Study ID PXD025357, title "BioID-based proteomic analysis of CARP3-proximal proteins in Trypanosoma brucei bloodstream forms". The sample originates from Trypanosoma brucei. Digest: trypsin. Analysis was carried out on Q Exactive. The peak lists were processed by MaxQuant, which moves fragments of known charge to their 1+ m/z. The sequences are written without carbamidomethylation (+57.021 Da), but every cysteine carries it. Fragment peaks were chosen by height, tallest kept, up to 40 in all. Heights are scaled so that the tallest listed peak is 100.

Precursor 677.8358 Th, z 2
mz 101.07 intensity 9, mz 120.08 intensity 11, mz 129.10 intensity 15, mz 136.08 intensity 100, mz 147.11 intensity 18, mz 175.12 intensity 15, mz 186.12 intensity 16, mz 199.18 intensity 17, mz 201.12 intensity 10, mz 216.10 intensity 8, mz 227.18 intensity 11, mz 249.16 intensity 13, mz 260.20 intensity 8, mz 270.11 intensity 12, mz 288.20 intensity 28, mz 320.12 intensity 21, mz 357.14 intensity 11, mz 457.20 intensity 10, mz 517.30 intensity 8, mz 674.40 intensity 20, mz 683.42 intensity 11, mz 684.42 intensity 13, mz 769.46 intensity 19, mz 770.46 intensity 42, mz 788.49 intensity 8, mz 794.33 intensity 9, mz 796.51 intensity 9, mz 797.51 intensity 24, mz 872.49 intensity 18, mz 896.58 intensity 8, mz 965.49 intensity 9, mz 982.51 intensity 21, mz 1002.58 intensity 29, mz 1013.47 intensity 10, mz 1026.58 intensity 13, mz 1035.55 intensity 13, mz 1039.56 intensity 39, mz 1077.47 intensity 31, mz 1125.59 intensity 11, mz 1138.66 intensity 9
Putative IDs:
1) [+27.9949]-QYYNQIQELK: fairly confident, 85%
Modifications: formylation on the N-terminus; Elemental formula: C61H91N15O20; Monoisotopic mass: 1353.6565 Da; Matched intensity: 34%; Bond coverage: 5 of 9; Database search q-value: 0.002; Taxon: Trypanosoma brucei; Precursor neutral mass: 1353.657 Da
Annotated peaks:
m/z 136.08: Y immonium
m/z 1077.47: b8-H2O
m/z 320.12: b2
m/z 872.49: y7
m/z 147.11: y1
m/z 129.10: y1-H2O
m/z 1035.55: y8
m/z 101.07: Q immonium
m/z 260.20: y2
m/z 517.30: y4